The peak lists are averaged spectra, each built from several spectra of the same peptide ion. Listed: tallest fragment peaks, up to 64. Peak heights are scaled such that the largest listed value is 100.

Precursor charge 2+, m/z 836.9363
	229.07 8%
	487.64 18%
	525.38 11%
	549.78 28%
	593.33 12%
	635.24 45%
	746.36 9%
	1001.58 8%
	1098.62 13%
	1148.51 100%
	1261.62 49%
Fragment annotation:
487.64 y8 2+
525.38 b5
635.24 y5
746.36 y6-NH3
1148.51 y10
1261.62 y11
Peptide matches:
* VSPQLSSPNQPYSLR [90%]
Theoretical neutral mass: 1671.8580 Da
Cleavages seen: 4 of 14

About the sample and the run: The sample comes from Zea mays. The fragmentation method was HCD. MS2 resolution: low (0.5 m/z tolerance).